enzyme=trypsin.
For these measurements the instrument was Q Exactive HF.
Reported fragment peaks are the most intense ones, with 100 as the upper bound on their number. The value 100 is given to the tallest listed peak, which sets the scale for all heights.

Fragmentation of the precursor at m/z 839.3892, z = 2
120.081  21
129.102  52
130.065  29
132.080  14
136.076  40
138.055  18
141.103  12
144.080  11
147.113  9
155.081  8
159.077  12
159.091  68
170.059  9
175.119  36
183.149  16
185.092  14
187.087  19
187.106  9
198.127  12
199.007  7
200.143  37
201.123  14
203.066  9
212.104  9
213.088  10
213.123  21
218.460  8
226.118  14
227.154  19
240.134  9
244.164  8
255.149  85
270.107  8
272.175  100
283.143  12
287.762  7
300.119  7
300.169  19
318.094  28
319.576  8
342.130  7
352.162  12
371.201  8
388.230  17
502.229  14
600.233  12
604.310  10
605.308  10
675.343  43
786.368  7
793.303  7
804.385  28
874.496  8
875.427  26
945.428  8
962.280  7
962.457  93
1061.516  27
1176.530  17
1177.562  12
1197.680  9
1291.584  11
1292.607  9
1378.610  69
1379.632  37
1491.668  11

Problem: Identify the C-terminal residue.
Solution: Residue: arginine (R).

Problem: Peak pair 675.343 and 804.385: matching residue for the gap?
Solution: The gap is 129.042, which matches glutamate (E), residue mass 129.043.

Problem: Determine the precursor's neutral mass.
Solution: 1676.764 Da [(m/z − 1.00728) × 2].

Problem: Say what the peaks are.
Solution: {"159.077": "int(SA)", "159.091": "immonium W", "175.119": "y(1)", "187.106": "int(VS)", "201.123": "int(LS)", "203.066": "int(SD)", "272.175": "a(2)", "300.169": "b(2)", "318.094": "int(SDD)", "371.201": "y(3)-NH3", "388.230": "y(3)", "502.229": "b(4)", "604.310": "y(5)", "675.343": "y(6)", "786.368": "y(7)-H2O", "804.385": "y(7)", "875.427": "y(8)", "945.428": "y(9)-NH3", "962.457": "y(9)", "1061.516": "y(10)", "1176.530": "y(11)", "1291.584": "y(12)", "1378.610": "y(13)", "1491.668": "y(14)"}

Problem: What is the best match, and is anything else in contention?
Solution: WLSDDVSAEASENVR (confidence 99%)

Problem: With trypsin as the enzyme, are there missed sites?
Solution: There are none.

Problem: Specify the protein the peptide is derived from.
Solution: Triosephosphate isomerase (AFUA_5G13450, Q4WVV5, Aspergillus fumigatus), residues 192 to 206 (shared; other genes: 1).